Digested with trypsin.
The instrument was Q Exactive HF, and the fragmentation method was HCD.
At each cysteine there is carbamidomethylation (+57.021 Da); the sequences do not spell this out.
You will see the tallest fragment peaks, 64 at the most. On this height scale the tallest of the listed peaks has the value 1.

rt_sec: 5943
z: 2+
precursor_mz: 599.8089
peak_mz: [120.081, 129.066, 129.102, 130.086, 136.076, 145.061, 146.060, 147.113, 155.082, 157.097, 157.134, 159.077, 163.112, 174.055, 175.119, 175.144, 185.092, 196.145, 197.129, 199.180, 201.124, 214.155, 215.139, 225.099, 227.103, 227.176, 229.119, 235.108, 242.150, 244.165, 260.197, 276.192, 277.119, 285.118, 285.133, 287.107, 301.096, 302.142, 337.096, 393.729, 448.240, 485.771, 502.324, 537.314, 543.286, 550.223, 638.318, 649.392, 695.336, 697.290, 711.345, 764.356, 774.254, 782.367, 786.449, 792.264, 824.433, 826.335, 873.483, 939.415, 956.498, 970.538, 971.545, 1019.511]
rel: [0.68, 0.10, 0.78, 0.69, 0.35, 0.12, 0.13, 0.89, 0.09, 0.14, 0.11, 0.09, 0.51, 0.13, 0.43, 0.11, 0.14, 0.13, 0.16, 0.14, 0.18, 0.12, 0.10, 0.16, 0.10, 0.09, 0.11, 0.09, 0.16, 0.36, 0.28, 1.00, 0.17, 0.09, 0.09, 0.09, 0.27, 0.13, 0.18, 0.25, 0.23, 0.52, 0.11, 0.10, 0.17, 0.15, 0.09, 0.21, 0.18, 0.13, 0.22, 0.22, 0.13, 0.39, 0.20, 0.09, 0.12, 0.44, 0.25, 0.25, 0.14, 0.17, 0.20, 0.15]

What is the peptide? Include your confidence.
(ac)-ADPSHFELLK
Confidence: fairly high

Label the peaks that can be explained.
y1 147.113 | y1-18 129.102 | y1-17 130.086 | imm(F) 120.081 | y8^2 485.771 | b7 826.335 | y2 260.197 | y7 873.483 | y6^2 393.729 | b8 939.415 | PSHFEL internal 711.345 | y5 649.392 | y8+i 971.545 | y6 786.449 | y8 970.538 | y9^2 543.286 | b5 550.223 | b6 697.290 | y4 502.324

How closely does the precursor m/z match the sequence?
With a calculated m/z of 599.8088, the error comes to +0.2 ppm.

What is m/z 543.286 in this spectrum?
m/z 543.286 corresponds to y9^2, i.e. the last 9 residues (DPSHFELLK), charge 2+.

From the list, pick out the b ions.
b5, b6, b7 and b8.